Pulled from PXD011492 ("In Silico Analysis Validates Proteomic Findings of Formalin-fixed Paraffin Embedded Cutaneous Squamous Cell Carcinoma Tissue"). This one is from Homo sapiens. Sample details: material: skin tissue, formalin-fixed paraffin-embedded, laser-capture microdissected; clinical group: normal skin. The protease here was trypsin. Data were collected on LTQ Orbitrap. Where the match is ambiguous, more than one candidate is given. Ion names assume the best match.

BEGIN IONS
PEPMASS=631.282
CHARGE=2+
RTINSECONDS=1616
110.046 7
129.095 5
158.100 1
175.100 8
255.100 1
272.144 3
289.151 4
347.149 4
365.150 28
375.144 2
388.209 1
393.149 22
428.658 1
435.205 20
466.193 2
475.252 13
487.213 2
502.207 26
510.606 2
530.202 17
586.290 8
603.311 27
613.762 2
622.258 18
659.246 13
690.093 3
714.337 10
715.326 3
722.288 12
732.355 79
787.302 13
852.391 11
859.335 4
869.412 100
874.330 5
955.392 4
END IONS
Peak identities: [(475.252, "y4"), (603.311, "y5 +Q"), (732.355, "y6 +E"), (869.412, "y7 +H"), (435.205, "y7^2+"), (393.149, "b4"), (530.202, "b5 +H"), (659.246, "b6 +E"), (787.302, "b7 +Q"), (874.330, "b8 +S"), (487.213, "b9^2+ +V"), (586.290, "y5-NH3"), (714.337, "y6-H2O"), (715.326, "y6-NH3"), (852.391, "y7-NH3"), (375.144, "b4-H2O"), (428.658, "b8-H2O^2+"), (955.392, "b9-H2O"), (365.150, "a4"), (502.207, "a5")]
Possible sequences:
  [Gln->pyro-Glu]-QGSHHEQSVNR (prob. 99%)
Formula: C50H76N20O19; Share of listed intensity explained: 84%; Cleavages seen: 6 of 10; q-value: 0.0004; From protein: Filaggrin (FLG, P20930); Position in protein: 528-538; Organism: Homo sapiens; Observed mass: 1260.549 Da; Order not shown by the fragments: Q1-H4, N10-R11